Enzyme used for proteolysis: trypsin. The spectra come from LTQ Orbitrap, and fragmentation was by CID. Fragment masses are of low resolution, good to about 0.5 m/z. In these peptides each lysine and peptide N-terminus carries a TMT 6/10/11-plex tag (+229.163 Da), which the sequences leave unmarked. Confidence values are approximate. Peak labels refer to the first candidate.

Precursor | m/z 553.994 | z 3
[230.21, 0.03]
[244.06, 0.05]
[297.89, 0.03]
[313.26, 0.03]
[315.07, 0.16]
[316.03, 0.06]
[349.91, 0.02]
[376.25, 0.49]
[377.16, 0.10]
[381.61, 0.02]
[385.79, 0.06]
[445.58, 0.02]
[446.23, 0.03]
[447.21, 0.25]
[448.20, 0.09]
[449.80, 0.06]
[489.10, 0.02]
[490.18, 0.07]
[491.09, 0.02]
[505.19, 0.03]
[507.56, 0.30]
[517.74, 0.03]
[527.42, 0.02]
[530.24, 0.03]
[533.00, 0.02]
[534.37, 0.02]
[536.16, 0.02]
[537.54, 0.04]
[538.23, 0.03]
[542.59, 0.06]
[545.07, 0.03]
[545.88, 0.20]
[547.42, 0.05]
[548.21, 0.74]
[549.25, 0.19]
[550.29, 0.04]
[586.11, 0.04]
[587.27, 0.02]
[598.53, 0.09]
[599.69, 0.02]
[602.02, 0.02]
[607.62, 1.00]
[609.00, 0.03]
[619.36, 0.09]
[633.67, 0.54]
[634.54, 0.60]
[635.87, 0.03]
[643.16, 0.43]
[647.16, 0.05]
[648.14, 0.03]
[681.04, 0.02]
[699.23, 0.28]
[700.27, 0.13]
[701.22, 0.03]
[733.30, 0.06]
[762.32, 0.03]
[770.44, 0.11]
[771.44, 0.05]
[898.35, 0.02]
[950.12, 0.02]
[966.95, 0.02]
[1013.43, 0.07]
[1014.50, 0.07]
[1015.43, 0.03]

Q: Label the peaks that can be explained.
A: 376.25 is y1, 377.16 is y1 isotope, 385.79 is b5++, 447.21 is y2, 448.20 is y2 isotope, 449.80 is b6++, 507.56 is b7++, 530.24 is y3-H2O, 586.11 is b3, 598.53 is b9-H2O++, 607.62 is b9++, 633.67 is b10-H2O++, 643.16 is b10++, 699.23 is b4, 700.27 is b4 isotope, 762.32 is y5, 770.44 is b5, 771.44 is b5 isotope, 898.35 is b6, 1013.43 is b7

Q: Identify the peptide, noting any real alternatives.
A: DQLIAQDVTAK
Probability correct: 0.99
Also possible: none

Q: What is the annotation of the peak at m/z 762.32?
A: Ion y5 is the peak at m/z 762.32: the last 5 residues (DVTAK), charge 1+.

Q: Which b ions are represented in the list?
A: b3, b4, b5, b6, b7, b9 and b10.

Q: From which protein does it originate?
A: Coiled-coil domain-containing protein 186 (CCDC186, Q7Z3E2), residues 270 to 280.

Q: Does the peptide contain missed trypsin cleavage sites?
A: The peptide contains none.